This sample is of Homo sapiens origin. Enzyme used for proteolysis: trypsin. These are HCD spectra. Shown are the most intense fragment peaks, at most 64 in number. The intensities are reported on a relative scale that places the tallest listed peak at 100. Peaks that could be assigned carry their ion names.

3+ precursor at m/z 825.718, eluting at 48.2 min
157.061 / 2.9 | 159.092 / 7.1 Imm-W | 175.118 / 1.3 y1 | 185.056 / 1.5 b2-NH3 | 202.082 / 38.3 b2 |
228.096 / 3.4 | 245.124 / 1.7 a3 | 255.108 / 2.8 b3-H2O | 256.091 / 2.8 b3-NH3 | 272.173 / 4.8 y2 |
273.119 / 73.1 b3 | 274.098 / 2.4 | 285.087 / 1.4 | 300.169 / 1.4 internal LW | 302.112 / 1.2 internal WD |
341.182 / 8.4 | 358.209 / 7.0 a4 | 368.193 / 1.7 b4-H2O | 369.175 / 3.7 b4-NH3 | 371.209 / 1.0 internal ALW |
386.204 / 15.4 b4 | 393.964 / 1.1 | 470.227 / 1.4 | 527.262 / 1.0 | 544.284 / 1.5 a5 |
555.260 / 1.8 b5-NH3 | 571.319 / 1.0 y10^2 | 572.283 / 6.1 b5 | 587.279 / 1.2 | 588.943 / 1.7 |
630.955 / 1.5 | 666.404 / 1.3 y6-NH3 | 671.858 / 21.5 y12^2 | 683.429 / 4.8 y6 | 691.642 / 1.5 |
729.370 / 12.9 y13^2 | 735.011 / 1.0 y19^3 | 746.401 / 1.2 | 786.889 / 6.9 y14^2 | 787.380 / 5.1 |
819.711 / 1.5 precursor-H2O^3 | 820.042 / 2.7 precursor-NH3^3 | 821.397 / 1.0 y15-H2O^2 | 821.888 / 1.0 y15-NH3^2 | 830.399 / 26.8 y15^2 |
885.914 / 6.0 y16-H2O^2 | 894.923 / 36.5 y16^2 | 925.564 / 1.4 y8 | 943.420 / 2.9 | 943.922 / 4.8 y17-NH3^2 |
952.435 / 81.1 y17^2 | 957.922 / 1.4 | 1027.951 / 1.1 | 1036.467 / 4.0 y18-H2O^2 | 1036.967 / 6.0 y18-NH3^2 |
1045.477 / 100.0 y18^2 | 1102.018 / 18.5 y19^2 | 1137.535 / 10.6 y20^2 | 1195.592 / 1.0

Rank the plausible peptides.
{"SNALWDESDDSNSEIEAALRPR": "very high, 99%"}